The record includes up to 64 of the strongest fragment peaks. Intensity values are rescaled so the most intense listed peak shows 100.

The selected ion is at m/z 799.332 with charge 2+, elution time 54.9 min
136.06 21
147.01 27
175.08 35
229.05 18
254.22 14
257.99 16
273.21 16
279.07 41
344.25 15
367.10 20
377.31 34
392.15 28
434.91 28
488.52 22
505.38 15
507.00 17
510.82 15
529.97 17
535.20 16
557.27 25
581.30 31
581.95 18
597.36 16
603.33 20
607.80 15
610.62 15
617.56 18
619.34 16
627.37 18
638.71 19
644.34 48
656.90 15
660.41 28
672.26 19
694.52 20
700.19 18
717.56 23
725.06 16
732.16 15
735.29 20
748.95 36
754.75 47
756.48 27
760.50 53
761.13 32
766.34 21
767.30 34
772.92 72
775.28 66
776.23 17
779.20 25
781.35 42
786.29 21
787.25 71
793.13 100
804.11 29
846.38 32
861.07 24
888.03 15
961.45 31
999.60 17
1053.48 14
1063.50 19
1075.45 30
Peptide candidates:
- YDLMNDAMSGGMHR (99%)
Modifications: none; Formula: C64H100N20O22S3; Bond coverage: 9 of 13; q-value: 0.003; Protein: Ubiquinone/menaquinone biosynthesis C-methyltransferase UbiE (ubiE, A0A147J1L4); Measured neutral mass: 1596.649 Da
Ion assignments: y1 (175.08) | y5 (557.27) | y6 (644.34) | y7 (775.28) | y8 (846.38) | y9 (961.45) | y10 (1075.45) | y12++ (660.41) | b2 (279.07) | b3 (392.15) | b5-H2O (619.34) | b6-NH3 (735.29) | y7 13C (776.23)

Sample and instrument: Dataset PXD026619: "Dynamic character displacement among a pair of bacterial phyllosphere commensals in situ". Species in the dataset: Rhizobium sp. Leaf68 and Sphingomonas sp. Leaf257. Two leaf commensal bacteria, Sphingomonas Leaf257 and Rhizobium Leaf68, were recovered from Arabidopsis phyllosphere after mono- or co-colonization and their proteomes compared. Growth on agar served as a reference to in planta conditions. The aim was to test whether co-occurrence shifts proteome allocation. Enzyme: trypsin. MS instrument: Orbitrap Fusion | fragmentation: HCD. MS2 resolution: low (0.5 m/z tolerance).